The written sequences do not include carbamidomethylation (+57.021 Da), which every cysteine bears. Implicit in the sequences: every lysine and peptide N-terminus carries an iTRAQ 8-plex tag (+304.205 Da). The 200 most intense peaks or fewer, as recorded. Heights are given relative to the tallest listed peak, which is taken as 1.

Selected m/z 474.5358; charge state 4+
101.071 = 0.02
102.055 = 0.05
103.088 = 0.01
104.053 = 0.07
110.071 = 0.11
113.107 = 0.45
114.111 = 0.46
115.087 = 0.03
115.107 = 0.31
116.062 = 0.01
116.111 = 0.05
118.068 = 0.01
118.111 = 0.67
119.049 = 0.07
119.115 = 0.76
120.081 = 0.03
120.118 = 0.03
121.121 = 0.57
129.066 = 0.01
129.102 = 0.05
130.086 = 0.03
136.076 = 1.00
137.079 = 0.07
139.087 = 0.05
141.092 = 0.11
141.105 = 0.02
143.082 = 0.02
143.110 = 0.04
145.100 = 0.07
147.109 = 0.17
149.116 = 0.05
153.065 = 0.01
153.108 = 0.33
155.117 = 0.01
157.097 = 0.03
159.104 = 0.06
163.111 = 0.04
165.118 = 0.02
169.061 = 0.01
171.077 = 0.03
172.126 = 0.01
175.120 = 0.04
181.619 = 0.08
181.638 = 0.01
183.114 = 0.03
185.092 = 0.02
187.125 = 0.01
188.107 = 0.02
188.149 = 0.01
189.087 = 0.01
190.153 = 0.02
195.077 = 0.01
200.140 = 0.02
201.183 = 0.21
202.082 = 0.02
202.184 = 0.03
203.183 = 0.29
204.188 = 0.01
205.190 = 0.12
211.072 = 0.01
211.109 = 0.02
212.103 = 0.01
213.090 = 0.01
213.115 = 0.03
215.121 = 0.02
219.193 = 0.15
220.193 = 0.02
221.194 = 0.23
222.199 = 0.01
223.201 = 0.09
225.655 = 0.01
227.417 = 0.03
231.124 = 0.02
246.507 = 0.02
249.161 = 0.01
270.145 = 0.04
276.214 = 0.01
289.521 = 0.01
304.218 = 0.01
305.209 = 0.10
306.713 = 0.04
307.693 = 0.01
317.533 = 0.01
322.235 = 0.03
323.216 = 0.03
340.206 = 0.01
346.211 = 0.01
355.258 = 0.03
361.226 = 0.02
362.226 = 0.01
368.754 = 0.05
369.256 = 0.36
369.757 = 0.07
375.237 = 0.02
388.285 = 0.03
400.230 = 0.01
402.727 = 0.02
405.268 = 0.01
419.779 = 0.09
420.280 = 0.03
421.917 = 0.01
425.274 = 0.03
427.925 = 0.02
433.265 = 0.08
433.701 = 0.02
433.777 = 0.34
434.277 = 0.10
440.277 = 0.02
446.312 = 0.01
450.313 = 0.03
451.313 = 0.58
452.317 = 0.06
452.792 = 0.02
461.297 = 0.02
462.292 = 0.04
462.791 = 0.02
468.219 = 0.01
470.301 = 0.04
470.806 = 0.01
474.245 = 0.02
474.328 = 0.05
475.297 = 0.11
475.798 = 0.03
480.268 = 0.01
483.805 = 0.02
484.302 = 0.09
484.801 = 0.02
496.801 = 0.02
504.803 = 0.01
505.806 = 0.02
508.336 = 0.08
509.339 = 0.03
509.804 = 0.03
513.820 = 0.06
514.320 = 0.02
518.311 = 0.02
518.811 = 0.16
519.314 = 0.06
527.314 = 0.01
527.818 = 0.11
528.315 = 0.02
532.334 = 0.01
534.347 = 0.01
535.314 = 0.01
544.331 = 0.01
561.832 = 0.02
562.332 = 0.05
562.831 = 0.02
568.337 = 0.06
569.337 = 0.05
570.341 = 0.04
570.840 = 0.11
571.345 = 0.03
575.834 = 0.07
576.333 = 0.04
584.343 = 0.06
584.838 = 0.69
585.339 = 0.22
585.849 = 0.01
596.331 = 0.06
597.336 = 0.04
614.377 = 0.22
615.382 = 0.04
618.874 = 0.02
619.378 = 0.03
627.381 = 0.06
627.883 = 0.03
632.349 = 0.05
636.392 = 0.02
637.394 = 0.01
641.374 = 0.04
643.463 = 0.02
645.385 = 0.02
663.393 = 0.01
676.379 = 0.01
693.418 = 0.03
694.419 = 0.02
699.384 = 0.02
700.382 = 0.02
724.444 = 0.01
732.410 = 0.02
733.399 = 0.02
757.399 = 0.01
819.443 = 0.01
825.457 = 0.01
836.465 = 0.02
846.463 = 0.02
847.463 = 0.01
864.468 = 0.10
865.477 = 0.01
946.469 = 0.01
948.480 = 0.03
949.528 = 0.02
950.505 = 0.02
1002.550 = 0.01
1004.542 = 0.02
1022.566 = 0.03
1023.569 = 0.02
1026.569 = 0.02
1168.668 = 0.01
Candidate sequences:
* KETSNLYK (0.99)
Modifications: only the fixed ones
Monoisotopic mass: 1894.1292 Da
Mass error: -8.0 ppm
Matched intensity: 57%
Peak labels: 451.313 is y1+ +K; 614.377 is y2+ +Y; 307.693 is y2++; 369.256 is b1++ +K; 433.777 is b2++ +E; 484.302 is b3++ +T; 527.818 is b4++ +S; 1168.668 is b5+ +N; 584.838 is b5++; 641.374 is b6++ +L; 518.811 is b4-H2O++; 575.834 is b5-H2O++; 171.077 is internal TS-H2O; 189.087 is internal TS; 202.082 is internal SN; 102.055 is immonium E; 136.076 is immonium Y; 305.209 is intact tag; 113.107 is reporter; 114.111 is reporter; 115.107 is reporter; 116.111 is reporter; 118.111 is reporter; 119.115 is reporter; 120.118 is reporter; 121.121 is reporter; 137.079 is immonium Y isotope; 369.757 is b1++ isotope; 434.277 is b2++ isotope; 452.317 is y1+ isotope; 484.801 is b3++ isotope; 519.314 is b4-H2O++ isotope; 528.315 is b4++ isotope; 576.333 is b5-H2O++ isotope; 585.339 is b5++ isotope; 615.382 is y2+ isotope

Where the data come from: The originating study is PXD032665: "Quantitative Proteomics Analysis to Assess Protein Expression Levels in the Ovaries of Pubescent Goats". organism=Capra hircus. Sample details: strain: Anhui white goat; material: ovary; itraq mix: prepubertal and pubertal ovaries. Enzyme: trypsin. Analysis was carried out on Q Exactive HF.